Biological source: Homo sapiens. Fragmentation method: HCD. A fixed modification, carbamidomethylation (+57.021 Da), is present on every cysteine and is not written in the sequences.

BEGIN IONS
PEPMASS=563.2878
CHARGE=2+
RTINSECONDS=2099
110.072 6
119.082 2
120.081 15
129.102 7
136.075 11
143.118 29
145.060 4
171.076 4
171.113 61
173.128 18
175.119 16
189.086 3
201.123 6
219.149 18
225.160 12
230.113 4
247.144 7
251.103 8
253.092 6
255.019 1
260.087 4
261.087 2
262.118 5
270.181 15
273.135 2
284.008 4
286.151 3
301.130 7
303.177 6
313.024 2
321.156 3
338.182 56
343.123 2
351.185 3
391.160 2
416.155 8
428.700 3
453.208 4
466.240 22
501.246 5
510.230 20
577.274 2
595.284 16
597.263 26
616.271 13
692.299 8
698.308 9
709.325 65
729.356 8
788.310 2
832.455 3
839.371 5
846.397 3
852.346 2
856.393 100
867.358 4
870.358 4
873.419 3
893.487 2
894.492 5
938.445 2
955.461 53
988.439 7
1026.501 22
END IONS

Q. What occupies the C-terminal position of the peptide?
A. Arginine (R)

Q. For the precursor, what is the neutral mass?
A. The expression (m/z − 1.00728) × 2 evaluates to 1124.561 Da.

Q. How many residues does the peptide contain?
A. It contains 9 residues.

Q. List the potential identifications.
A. VAVFNEYQR
Assignment confidence: confident, 99%

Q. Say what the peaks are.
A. 120.08 Imm-F, 136.08 Imm-Y, 143.12 a2, 171.11 b2, 175.12 y1, 219.15 VF-CO internal, 247.14 VF internal, 262.12 FN internal, 270.18 b3, 286.15 y2-NH3, 303.18 y2, 391.16 FNE internal, 428.70 y6++, 466.24 y3, 577.27 y4-H2O, 595.28 y4, 692.30 y5-NH3, 709.33 y5, 839.37 y6-NH3, 856.39 y6, 955.46 y7, 1026.50 y8

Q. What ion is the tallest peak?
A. Ion: y6. m/z: 856.393. Corresponds to the last 6 residues (FNEYQR), charge 1+.